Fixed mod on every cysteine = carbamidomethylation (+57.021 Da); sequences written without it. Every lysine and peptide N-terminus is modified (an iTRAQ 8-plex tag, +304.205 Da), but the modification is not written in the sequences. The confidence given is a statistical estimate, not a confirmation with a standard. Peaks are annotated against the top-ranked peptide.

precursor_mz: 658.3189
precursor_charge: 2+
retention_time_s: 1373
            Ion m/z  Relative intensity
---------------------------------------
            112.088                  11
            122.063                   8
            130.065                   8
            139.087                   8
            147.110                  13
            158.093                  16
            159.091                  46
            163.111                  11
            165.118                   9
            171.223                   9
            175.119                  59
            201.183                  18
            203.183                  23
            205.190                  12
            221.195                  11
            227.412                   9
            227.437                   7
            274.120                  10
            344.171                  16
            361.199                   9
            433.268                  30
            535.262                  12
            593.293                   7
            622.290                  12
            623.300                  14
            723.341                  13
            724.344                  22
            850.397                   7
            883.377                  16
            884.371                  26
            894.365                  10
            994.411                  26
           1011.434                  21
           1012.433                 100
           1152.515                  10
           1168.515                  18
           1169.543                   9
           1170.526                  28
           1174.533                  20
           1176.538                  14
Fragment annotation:
  175.12 y1
  361.20 y2
  535.26 y4
  622.29 y5
  723.34 y6
  883.38 y7
  433.27 b1
  593.29 b2
  158.09 y1-NH3
  344.17 y2-NH3
  850.40 b5-H2O
  112.09 immonium R-NH3
  159.09 immonium W
Best hit: QCTSSSWR
Certainty: confident, 99%
PTMs: only the fixed ones
Elemental formula: C47[13C]7H86N17[15N]O18S
Calculated mass: 1314.6293 Da
Share of listed intensity explained: 35%
Order taken from the database: none

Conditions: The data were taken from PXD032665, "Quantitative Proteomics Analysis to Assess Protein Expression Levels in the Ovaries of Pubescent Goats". The sample was obtained from Capra hircus. Experimental condition: strain: Anhui white goat; material: ovary; itraq mix: prepubertal and pubertal ovaries. The proteins were cleaved with trypsin. Measurements were performed with Q Exactive HF as the instrument.